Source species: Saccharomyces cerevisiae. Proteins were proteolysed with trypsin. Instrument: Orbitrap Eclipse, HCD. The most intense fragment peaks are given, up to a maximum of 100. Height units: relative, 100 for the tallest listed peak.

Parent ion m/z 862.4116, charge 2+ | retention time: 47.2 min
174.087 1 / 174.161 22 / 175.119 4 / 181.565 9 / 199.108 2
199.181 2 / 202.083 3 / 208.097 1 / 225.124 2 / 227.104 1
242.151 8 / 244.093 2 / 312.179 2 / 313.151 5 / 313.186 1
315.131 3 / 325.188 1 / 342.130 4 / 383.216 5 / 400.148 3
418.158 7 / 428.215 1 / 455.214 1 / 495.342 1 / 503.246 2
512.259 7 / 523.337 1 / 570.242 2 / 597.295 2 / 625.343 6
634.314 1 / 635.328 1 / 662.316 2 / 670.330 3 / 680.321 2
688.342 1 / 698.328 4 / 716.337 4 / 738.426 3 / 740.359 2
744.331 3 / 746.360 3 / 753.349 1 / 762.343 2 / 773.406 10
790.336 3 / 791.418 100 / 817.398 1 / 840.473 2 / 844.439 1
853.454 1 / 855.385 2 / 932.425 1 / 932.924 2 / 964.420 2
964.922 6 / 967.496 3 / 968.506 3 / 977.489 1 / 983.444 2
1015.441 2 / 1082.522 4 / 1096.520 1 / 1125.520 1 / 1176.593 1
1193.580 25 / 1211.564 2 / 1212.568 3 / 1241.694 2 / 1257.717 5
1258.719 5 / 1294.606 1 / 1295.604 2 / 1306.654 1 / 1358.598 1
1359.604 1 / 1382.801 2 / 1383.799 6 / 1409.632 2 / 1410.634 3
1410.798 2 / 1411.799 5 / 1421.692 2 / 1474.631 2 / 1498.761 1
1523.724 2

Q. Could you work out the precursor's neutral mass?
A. The m/z less the proton mass (1.00728), all multiplied by 2, is 1722.809 Da.

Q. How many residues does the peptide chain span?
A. Number of residues: 15.

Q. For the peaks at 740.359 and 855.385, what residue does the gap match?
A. A gap of 115.026 fits aspartate (D), residue mass 115.027.

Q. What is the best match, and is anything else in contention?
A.
1. NSTDIPLQDATETYR (0.99)

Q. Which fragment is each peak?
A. [(1193.58, "y10"), (418.16, "b4"), (175.12, "y1"), (202.08, "b2"), (400.15, "b4-18"), (983.44, "y8"), (740.36, "y6"), (1421.69, "y12"), (855.39, "y7"), (597.30, "y10^2"), (1306.65, "y11"), (174.09, "a2"), (1096.52, "y9")]

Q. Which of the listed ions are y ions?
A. y1, y6, y7, y8, y9, y10, y11 and y12.

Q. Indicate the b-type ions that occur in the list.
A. b2 and b4.

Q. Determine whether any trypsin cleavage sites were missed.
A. Count: 0.